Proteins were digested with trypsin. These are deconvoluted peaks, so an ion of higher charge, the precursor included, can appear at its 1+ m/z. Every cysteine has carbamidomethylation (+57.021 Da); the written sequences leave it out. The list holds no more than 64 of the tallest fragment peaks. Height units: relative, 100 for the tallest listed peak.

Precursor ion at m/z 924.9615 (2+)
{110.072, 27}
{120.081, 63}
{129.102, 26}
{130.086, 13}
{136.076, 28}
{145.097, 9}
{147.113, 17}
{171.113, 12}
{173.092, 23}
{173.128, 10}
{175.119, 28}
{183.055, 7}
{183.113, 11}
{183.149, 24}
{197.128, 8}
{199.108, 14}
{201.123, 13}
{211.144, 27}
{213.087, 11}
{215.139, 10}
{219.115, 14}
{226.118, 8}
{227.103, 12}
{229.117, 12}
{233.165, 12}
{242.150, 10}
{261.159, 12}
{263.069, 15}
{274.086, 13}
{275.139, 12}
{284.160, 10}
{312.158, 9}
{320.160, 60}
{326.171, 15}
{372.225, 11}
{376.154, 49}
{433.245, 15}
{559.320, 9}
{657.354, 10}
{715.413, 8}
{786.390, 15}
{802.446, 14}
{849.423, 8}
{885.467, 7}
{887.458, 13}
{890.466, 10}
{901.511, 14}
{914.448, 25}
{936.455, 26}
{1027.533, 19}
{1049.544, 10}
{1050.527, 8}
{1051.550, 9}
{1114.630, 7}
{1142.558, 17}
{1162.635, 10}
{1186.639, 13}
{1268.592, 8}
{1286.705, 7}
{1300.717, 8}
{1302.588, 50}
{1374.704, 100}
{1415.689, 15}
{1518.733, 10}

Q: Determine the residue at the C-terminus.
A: Arginine, i.e. R.

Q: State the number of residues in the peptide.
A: The peptide has 16 residues.

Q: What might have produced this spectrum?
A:
  IDM[+15.9949]VPDLLSSNLCSLR | 99%

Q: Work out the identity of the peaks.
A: y1 175.119; a2 201.123; b2 229.117; b3-CH4SO 312.158; internal-PDL 326.171; b3 376.154; y7 849.423; y8 936.455; y9 1049.544; y10 1162.635; y12 1374.704

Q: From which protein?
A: Protein DIS3 homolog (LOC118268200, A0A9R0EA90, Spodoptera frugiperda), residues 541 to 556; the same sequence is also encoded elsewhere (other genes: 1).